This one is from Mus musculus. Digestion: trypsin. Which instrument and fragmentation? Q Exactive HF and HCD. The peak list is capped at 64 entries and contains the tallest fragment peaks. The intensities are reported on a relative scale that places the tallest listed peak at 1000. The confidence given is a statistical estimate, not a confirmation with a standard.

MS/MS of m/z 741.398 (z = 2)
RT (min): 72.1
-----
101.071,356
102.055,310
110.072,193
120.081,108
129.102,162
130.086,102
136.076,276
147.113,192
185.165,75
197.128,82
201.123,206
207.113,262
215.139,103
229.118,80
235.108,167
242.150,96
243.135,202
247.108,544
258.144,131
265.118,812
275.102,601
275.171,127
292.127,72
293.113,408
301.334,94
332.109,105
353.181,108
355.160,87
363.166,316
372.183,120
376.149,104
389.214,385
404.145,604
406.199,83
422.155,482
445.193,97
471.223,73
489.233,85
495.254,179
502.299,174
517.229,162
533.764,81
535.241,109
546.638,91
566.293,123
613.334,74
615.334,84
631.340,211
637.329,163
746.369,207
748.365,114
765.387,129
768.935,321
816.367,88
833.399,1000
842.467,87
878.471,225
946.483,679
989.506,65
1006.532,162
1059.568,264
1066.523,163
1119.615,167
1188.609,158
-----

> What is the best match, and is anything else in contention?
AYQLQLQAASNFK [probable]

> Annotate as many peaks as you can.
101.071 → imm. Q
120.081 → imm. F
129.102 → y1-H2O
130.086 → y1-NH3
136.076 → imm. Y
147.113 → y1
207.113 → a2
235.108 → b2
363.166 → b3
495.254 → y4
566.293 → y5
615.334 → y11-H2O^2
637.329 → y6
748.365 → y7-NH3
765.387 → y7
878.471 → y8
989.506 → y9-NH3
1006.532 → y9
1119.615 → y10
1188.609 → b11

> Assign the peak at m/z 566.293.
The ion y5 gives the peak at m/z 566.293; it corresponds to the last 5 residues (ASNFK), charge 1+.